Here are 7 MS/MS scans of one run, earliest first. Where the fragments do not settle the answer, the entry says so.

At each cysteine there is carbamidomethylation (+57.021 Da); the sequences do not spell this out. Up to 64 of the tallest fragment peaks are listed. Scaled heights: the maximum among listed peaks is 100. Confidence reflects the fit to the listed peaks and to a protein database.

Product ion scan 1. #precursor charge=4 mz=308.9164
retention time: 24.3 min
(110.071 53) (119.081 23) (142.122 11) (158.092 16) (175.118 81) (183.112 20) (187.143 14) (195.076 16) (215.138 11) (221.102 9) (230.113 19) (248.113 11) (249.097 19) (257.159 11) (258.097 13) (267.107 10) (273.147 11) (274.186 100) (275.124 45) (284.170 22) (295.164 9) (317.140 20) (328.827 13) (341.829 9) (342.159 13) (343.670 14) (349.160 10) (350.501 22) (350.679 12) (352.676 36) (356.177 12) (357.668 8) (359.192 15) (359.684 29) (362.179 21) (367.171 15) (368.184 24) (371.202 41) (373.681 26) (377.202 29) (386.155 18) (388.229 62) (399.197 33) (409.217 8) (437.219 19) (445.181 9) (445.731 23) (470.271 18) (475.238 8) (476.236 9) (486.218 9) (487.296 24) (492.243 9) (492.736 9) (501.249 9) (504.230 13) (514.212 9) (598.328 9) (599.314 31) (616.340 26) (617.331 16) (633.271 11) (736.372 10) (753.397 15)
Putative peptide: LTQHHEVNVR
Confidence: near certain, 99%
Other contenders: none
Chemical formula: C52H85N19O16
Mass error: -4.6 ppm
Explained intensity: 56%
Order taken from the database: L1-T2
Assigned peaks: 110.071 = imm(H), 158.092 = y1-17, 175.118 = y1, 187.143 = a2, 215.138 = b2, 230.113 = internal TQ, 249.097 = internal HE-18, 257.159 = y2-17, 267.107 = internal HE, 274.186 = y2, 275.124 = internal HH, 349.160 = internal TQH-18, 367.171 = internal TQH, 371.202 = y3-17, 373.681 = b6^2, 377.202 = y6^2, 388.229 = y3, 437.219 = y7-17^2, 445.731 = y7^2, 470.271 = y4-17, 487.296 = y4, 501.249 = y8-17^2, 504.230 = internal TQHH, 598.328 = y5-18, 616.340 = y5, 736.372 = y6-17, 753.397 = y6

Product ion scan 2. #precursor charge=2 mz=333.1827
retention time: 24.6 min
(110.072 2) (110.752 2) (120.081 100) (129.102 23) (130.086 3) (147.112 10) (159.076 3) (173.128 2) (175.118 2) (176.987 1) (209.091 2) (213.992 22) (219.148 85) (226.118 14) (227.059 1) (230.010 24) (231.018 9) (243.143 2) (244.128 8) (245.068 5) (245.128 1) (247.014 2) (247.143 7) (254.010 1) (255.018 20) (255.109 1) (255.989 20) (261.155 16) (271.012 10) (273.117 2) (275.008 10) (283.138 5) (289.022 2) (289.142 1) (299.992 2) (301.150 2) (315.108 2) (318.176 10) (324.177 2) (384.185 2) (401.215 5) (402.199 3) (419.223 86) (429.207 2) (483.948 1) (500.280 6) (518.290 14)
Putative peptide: FVTGNK
Confidence: near certain, 99%
Other contenders: none
Chemical formula: C30H48N8O9
Mass error: -5.4 ppm
Explained intensity: 70%
Order taken from the database: none
Assigned peaks: 120.081 = imm(F), 129.102 = y1-18, 130.086 = y1-17, 147.112 = y1, 159.076 = internal TG, 219.148 = a2, 243.143 = y2-18, 244.128 = y2-17, 247.143 = b2, 255.109 = internal TGN-18, 261.155 = y2, 273.117 = internal TGN, 301.150 = y3-17, 318.176 = y3, 324.177 = precursor-18^2, 401.215 = y4-18, 402.199 = y4-17, 419.223 = y4, 500.280 = y5-18, 518.290 = y5

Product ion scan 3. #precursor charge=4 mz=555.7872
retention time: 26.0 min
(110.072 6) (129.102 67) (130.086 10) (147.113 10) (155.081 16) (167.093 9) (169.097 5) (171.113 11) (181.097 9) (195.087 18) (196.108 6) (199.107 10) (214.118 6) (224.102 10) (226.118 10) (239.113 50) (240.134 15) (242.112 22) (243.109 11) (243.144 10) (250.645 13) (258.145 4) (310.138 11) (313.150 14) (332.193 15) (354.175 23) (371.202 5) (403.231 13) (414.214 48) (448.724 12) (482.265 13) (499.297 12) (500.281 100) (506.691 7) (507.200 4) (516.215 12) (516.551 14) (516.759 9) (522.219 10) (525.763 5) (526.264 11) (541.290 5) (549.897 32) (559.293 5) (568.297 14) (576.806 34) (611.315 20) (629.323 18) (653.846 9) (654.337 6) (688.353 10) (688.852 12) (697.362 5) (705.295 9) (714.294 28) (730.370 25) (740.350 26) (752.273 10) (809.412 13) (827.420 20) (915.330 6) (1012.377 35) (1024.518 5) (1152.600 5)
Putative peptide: KNQKPSQVNGAPGSPTEPAGQK
Confidence: near certain, 99%
Other contenders: none
Chemical formula: C93H154N30O33
Mass error: -4.4 ppm
Explained intensity: 66%
Order taken from the database: K1-N2, P5-G10, P12-G13, G20-Q21
Assigned peaks: 129.102 = y1-18, 130.086 = y1-17, 147.113 = y1, 155.081 = internal PG, 169.097 = internal AP, 171.113 = internal PT-28, 181.097 = internal PT-18, 199.107 = internal PT, 214.118 = internal VN, 224.102 = internal PGS-18, 226.118 = b2-17, 242.112 = internal PGS, 243.109 = internal NQ, 243.144 = b2, 250.645 = y5^2, 258.145 = y2-17, 313.150 = internal PSQ, 332.193 = y3, 354.175 = b3-17, 371.202 = b3, 403.231 = y4, 414.214 = y8^2, 448.724 = y9-18^2, 482.265 = b4-17, 499.297 = b4, 500.281 = y5, 525.763 = y11-18^2, 541.290 = b10^2, 568.297 = b11-17^2, 576.806 = b11^2, 611.315 = y6-18, 629.323 = y6, 653.846 = b13^2, 688.353 = b14-18^2, 688.852 = b14-17^2, 697.362 = b14^2, 730.370 = y7, 809.412 = y8-18, 827.420 = y8, 1152.600 = b11

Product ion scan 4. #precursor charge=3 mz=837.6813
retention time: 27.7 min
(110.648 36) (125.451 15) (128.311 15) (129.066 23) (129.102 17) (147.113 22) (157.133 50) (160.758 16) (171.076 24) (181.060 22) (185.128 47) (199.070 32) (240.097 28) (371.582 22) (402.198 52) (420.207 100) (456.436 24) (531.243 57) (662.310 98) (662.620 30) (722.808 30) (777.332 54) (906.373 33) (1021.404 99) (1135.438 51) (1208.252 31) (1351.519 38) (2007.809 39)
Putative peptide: ALTSADGASEEQSQNDEDNQGSEK at M+1
Confidence: very likely, 85%
Other contenders: none
Chemical formula: C96H152N30O49
Explained intensity: 64%
Order taken from the database: A1-L2, T3-Q14, N19-Q20, G21-E23
Assigned peaks: 129.066 = internal GA, 129.102 = y1-18, 147.113 = y1, 157.133 = a2, 185.128 = b2, 402.198 = y4-18, 420.207 = y4, 531.243 = y5-17, 662.310 = y6, 777.332 = y7, 906.373 = y8, 1021.404 = y9, 1135.438 = y10

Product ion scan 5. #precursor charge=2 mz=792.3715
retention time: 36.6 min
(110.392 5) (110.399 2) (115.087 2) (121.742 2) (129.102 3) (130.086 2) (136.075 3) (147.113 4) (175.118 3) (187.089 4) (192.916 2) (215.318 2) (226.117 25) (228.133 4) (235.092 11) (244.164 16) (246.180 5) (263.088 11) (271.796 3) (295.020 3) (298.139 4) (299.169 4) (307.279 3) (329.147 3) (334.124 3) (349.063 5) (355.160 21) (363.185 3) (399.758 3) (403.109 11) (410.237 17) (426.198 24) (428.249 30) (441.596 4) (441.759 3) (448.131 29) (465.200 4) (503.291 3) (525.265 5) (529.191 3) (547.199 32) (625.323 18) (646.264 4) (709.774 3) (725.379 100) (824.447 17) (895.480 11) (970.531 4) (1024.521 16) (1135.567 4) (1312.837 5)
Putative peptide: MMAPQ(deam)EAVPAEPSPK
Confidence: likely, 65%
Other contenders: MMAPQEAVPAEPSPK at M+1 - long shot, 35%
Assigned peaks, assuming the first: 129.102 = y1-18, 130.086 = y1-17, 147.113 = y1, 235.092 = a2, 244.164 = y2, 263.088 = b2, 298.139 = internal APQ(deam), 334.124 = b3, 410.237 = y4-18, 428.249 = y4, 725.379 = y7, 824.447 = y8, 895.480 = y9, 1024.521 = y10, 1135.567 = y11-18

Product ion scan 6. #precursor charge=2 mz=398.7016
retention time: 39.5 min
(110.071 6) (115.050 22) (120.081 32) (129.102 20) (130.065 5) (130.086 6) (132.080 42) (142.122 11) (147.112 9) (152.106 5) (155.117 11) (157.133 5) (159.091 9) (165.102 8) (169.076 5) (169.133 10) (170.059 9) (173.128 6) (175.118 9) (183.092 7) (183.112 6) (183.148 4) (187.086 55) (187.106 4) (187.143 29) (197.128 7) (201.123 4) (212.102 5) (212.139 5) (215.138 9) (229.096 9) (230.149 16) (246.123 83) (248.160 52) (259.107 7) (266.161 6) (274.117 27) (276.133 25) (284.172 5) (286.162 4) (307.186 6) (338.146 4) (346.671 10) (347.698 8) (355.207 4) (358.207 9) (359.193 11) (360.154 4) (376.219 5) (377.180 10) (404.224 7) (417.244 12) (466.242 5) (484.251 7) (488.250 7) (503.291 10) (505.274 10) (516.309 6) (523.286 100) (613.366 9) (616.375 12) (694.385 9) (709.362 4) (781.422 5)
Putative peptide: SWFQTK
Confidence: near certain, 99%
Other contenders: none
Chemical formula: C38H53N9O10
Mass error: -3.6 ppm
Explained intensity: 50%
Order taken from the database: none
Assigned peaks: 120.081 = imm(F), 129.102 = y1-18, 130.086 = y1-17, 147.112 = y1, 159.091 = imm(W), 230.149 = y2-18, 246.123 = a2, 248.160 = y2, 274.117 = b2, 276.133 = internal FQ, 346.671 = y5-17^2, 358.207 = y3-18, 359.193 = y3-17, 376.219 = y3, 377.180 = internal FQT, 505.274 = y4-18, 523.286 = y4, 709.362 = y5

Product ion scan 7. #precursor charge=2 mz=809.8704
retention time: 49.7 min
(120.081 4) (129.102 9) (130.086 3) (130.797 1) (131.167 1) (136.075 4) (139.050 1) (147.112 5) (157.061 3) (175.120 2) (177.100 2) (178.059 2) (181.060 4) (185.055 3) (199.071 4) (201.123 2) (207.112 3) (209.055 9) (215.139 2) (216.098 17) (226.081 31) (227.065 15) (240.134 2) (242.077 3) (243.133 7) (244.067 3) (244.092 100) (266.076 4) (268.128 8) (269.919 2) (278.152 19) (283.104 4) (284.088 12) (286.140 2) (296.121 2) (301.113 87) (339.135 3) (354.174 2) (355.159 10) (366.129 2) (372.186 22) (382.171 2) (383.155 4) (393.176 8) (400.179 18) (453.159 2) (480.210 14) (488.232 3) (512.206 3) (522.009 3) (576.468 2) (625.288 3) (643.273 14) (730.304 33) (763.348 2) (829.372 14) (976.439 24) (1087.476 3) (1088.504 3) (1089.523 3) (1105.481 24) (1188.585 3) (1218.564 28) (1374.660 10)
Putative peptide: NEGVIEFVSYSDMK at M+1
Confidence: very likely, 90%
Other contenders: none
Chemical formula: C71H108N16O25S
Explained intensity: 86%
Order taken from the database: N1-E2
Assigned peaks: 120.081 = imm(F), 129.102 = y1-18, 130.086 = y1-17, 136.075 = imm(Y), 147.112 = y1, 215.139 = internal IE-28, 216.098 = a2, 226.081 = b2-18, 227.065 = b2-17, 243.133 = internal IE, 244.092 = b2, 268.128 = internal EGV-18, 278.152 = y2, 283.104 = b3-18, 284.088 = b3-17, 286.140 = internal EGV, 301.113 = b3, 366.129 = internal YSD, 372.186 = a4, 382.171 = b4-18, 383.155 = b4-17, 393.176 = y3, 400.179 = b4, 453.159 = internal SYSD, 480.210 = y4, 643.273 = y5, 730.304 = y6, 829.372 = y7, 976.439 = y8, 1087.476 = y9-18, 1105.481 = y9, 1218.564 = y10, 1374.660 = y12

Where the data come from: The sample originates from Homo sapiens. The proteins were cleaved with trypsin. Acquired with HCD fragmentation.